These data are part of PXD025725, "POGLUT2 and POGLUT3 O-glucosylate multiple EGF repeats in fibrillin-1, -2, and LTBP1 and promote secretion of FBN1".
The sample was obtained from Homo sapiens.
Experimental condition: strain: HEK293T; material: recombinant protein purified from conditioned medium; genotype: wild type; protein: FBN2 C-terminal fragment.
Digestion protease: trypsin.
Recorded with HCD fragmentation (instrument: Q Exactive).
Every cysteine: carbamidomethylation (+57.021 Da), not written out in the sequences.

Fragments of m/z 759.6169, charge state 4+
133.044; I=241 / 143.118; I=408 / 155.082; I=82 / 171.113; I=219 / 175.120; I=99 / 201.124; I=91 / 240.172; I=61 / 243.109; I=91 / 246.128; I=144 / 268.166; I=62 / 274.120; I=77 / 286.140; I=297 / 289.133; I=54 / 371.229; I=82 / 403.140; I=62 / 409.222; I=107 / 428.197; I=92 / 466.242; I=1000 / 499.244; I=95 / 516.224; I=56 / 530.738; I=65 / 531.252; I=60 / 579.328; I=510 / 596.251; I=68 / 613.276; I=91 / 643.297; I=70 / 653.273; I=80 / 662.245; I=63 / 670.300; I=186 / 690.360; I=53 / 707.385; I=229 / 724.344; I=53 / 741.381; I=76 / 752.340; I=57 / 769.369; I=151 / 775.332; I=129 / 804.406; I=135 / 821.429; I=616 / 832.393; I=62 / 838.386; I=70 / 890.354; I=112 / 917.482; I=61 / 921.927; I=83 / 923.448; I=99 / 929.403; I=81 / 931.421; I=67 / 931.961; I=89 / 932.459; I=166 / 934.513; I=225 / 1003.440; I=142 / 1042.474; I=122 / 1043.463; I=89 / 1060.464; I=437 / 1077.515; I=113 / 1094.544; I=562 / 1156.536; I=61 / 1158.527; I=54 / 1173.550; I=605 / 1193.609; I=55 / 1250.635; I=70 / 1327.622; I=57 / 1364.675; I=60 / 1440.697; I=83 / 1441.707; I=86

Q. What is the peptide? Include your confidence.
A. AVDIDECKEIPGICANGVCINQIGSFR (0.99)

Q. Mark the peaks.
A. 175.120 -> y_1, 409.222 -> y_3, 466.242 -> y_4, 579.328 -> y_5, 707.385 -> y_6, 821.429 -> y_7, 934.513 -> y_8, 1094.544 -> y_9, 1193.609 -> y_10, 1250.635 -> y_11, 1364.675 -> y_12, 931.961 -> y_17^2+, 171.113 -> b_2, 286.140 -> b_3, 643.297 -> b_6, 931.421 -> b_8, 1060.464 -> b_9, 530.738 -> b_9^2+, 1173.550 -> b_10, 1327.622 -> b_12, 1440.697 -> b_13, 921.927 -> b_17^2+, 690.360 -> y_6-17, 804.406 -> y_7-17, 917.482 -> y_8-17, 1077.515 -> y_9-17, 923.448 -> y_17-17^2+, 1042.474 -> b_19-18^2+, 143.118 -> a_2, 155.082 -> int PG, 243.109 -> int NQ, 268.166 -> int IPG, 289.133 -> int CK, 371.229 -> int KEI, 403.140 -> int CANG, 428.197 -> int PGIC, 516.224 -> int CINQ, 613.276 -> int PGICAN, 133.044 -> immonium C(cam), 932.459 -> y_17^2+ M+1, 1441.707 -> b_13 M+1

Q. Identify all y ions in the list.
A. y1, y3, y4, y5, y6, y7, y8, y9, y10, y11, y12 and y17.

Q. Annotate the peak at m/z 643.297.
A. The signal at m/z 643.297 is annotated b_6: the first 6 residues (AVDIDE), charge 1+.

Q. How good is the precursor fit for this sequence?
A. The calculated m/z is 759.6150, so the error is +2.4 ppm.

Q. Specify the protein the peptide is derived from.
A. Fibrillin-2 (FBN2, P35556), residues 1806 to 1832.